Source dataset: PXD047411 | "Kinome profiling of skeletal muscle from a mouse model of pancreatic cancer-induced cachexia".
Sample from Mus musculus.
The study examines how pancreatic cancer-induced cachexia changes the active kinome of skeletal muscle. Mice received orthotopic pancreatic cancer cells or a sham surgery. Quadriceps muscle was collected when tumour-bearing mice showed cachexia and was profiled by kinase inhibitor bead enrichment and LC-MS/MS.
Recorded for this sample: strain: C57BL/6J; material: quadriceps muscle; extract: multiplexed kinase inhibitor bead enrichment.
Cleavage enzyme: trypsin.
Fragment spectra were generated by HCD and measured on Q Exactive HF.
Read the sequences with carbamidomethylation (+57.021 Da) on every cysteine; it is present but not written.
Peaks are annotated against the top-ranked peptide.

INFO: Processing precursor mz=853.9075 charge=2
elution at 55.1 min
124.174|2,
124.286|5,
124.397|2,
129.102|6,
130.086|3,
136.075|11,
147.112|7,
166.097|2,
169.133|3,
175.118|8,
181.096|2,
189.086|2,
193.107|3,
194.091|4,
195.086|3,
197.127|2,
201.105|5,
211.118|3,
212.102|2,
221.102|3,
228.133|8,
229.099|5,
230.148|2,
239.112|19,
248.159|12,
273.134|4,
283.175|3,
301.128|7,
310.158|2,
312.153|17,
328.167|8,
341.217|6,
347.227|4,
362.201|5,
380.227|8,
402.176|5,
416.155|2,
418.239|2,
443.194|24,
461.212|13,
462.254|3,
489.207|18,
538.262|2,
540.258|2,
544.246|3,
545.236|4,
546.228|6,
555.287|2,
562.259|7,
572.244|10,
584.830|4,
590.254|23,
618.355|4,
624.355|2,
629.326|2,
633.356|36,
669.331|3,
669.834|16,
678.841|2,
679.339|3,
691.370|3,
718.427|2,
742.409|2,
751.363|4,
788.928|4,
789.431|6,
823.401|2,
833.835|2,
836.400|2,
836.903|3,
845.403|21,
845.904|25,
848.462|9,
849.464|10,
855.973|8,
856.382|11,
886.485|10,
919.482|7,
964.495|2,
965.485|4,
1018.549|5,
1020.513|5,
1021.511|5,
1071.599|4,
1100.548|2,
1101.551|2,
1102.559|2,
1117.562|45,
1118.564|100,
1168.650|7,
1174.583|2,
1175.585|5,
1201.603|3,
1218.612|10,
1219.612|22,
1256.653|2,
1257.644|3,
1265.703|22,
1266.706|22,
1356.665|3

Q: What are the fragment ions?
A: 175.118 y1+ +R, 418.239 y4+ +TAA, 618.355 y6+ +SI, 848.462 y8+ +MV, 1020.513 y10+ +GD, 1117.562 y11+ +P, 1218.612 y12+ +T, 189.086 b2+ +TS, 489.207 b4+ +YH, 590.254 b5+ +T, 545.236 b10++, 669.331 y13-H2O++, 751.363 y14-NH3++, 572.244 b5-H2O+, 461.212 a4+, 562.259 a5+, 845.403 prec-NH3++, 402.176 int. YHT, 136.075 Imm-Y, 845.904 prec-NH3++ 13C, 849.464 y8+ 13C, 1021.511 y10+ 13C

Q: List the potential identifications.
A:
#1 TSYHTPGDMVSITAAR (0.99)
Likely co-fragmented peptide: MPVDPPGKPEVVDVTK [z=2] - 147.112 y1+, 229.099 b2+, 248.159 y2+, 328.167 b3+, 347.227 y3+, 443.194 b4+, 462.254 y4+, 789.431 y7+, 886.485 y8+, 1071.599 y10+, 1168.650 y11+, 1265.703 y12+